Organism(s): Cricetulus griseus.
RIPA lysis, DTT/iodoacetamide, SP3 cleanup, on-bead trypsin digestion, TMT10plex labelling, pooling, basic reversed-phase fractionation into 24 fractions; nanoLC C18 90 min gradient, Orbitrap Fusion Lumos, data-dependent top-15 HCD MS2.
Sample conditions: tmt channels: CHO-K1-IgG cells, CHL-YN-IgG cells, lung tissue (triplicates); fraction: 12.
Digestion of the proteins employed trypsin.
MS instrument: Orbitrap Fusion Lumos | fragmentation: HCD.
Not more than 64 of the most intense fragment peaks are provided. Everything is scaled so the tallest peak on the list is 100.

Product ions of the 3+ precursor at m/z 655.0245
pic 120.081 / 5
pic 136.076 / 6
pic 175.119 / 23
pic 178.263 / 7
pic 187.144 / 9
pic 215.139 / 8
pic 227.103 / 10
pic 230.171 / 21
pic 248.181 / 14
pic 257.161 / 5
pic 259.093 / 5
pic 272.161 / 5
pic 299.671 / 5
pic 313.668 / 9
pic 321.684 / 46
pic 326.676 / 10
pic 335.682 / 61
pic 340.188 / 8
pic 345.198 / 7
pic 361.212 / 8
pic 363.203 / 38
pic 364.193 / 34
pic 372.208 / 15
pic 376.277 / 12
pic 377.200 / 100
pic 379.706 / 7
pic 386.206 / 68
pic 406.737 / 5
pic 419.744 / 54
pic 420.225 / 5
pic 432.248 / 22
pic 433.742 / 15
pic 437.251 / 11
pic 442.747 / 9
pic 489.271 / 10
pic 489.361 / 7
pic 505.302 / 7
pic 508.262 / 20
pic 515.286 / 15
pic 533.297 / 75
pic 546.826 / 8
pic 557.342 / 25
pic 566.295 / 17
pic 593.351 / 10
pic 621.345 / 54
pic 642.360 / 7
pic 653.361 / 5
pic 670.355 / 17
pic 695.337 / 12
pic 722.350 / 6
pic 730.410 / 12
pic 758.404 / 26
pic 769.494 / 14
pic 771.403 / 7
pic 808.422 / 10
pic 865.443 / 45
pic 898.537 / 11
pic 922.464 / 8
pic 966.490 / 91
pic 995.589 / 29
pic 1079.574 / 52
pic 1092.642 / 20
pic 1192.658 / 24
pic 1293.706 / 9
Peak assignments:
* 175.119 = y1
* 437.251 = y3
* 566.295 = y4
* 695.337 = y5
* 808.422 = y6
* 865.443 = y7
* 966.490 = y8
* 1079.574 = y9
* 1192.658 = y10
* 1293.706 = y11
* 361.212 = b1
* 432.248 = b2
* 533.297 = b3
* 670.355 = b4
* 335.682 = b4^2
* 771.403 = b5
* 386.206 = b5^2
* 442.747 = b6^2
* 257.161 = y2-NH3
* 420.225 = y3-NH3
* 515.286 = b3-H2O
* 326.676 = b4-H2O^2
* 377.200 = b5-H2O^2
* 433.742 = b6-H2O^2
* 505.302 = a3
* 642.360 = a4
* 187.144 = internal TL-CO
* 215.139 = internal TL
* 259.093 = internal EE
* 272.161 = internal ITG
* 136.076 = imm Y
* 230.171 = whole tag
Top hit: (+229.16)-MATHTLITGLEEYVR
Match probability: 99%
Modified residues: a TMT 6/10/11-plex tag on the N-terminus
Mass error: +3.5 ppm
Bonds covered: 13 of 14
Precursor neutral mass: 1962.052 Da
Residues the ladder does not order: Y13-V14